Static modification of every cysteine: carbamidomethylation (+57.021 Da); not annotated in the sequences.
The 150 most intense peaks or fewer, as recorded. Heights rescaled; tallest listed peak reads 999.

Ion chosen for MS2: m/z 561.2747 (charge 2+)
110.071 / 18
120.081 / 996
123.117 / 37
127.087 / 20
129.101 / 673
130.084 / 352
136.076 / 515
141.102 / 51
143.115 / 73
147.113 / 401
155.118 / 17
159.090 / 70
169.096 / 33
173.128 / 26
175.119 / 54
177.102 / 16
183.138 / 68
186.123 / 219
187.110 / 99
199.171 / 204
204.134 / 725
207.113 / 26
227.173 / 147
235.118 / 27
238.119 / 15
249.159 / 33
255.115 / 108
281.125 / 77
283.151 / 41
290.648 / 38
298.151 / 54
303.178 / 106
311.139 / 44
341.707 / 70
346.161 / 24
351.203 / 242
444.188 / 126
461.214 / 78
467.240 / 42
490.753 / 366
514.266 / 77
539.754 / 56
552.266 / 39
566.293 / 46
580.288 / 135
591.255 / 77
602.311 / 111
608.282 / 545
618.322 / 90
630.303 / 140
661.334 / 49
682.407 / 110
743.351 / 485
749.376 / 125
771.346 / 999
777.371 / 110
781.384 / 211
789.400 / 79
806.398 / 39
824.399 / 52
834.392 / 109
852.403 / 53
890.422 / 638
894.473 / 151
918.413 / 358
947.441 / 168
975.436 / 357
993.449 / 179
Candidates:
1. (+26)-DRYFYFGK	probable, 85%
Modified residues: an acetaldehyde adduct on the N-terminus | Calculated mass: 1120.5342 Da | Precursor mass error: +0.6 ppm | Backbone bonds with an ion: 7 of 7 | Organism: Homo sapiens | Measured neutral mass: 1120.535 Da
Annotation: y1 +K (147.11), y2 +G (204.13), y3 +F (351.20), y4 +Y (514.27), y5 +F (661.33), y6 +Y (824.40), y7²⁺ +R (490.75), b2 +(+26)-DR (298.15), b3 +Y (461.21), b4 +F (608.28), b5 +Y (771.35), b6 +F (918.41), b7 +G (975.44), y1-H2O (129.10), y1-NH3 (130.08), y2-H2O (186.12), y2-NH3 (187.11), b2-NH3 (281.13), b3-NH3 (444.19), b4-NH3 (591.26), a4 (580.29), a5 (743.35), a6 (890.42), a7 (947.44), prec-H2O²⁺ (552.27), int(YF) (311.14), int(RYF) (467.24), int(RYFY) (630.30), imm(F) (120.08), imm(Y) (136.08)

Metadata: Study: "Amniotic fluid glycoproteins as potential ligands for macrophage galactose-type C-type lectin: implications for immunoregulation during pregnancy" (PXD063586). Sample origin: Homo sapiens. The study tests whether human amniotic fluid glycoproteins bind the macrophage galactose-type C-type lectin (MGL, CLEC10A), a possible immunoregulatory route during pregnancy. Amniotic fluid proteins were isolated by MGL pull-down and by the GalNAc-binding lectins WFL and VVL, and identified by LC-MS/MS. MGL-isolated proteins were also separated by gel into fractions. Conditions of this sample: material: amniotic fluid. Protein cleavage by trypsin. Instrument: Orbitrap Exploris 480.